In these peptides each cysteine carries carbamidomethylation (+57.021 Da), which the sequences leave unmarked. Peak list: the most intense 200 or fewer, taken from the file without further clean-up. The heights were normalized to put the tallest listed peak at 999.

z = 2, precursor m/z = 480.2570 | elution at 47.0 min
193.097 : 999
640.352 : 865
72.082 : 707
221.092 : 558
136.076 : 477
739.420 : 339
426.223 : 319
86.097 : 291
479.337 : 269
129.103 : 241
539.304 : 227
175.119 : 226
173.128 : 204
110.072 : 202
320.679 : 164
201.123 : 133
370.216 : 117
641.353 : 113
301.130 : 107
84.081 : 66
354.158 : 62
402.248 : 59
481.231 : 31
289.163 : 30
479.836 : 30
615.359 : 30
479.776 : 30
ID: GYVTLHNR
P(correct): 0.99
Lower-ranked matches: none in contention
Mods: none
Elemental formula: C42H66N14O12
Calculated mass: 958.4985 Da
Error: +1.0 ppm
Share of listed intensity explained: 87%
Source protein: DNA topoisomerase 1 (topA, Q88KZ9)
Residues: 514-521
Neutral mass: 958.499 Da
Residues the ladder does not order: G1-Y2
Peak identities: 193.097 is a2; 640.352 is y5; 72.082 is imm(V); 221.092 is b2; 136.076 is imm(Y); 739.420 is y6; 426.223 is y3; 86.097 is imm(L/I); 539.304 is y4; 175.119 is y1; 173.128 is int. VT-CO; 110.072 is imm(H); 320.679 is y5 2+; 201.123 is int. VT; 370.216 is y6 2+; 641.353 is y5 M+1; 289.163 is y2

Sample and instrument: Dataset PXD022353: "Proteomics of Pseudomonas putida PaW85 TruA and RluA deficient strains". Species of origin: Pseudomonas putida KT2440. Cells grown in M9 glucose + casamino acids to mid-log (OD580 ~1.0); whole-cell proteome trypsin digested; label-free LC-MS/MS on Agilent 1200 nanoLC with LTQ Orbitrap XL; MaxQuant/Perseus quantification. The sample: strain: PaW85 (KT2440 isogenic); material: whole cells; genotype: truA deletion; medium: M9 glucose + casamino acids; time: mid-log phase. Digestion was done with trypsin. Which instrument? LTQ Orbitrap XL.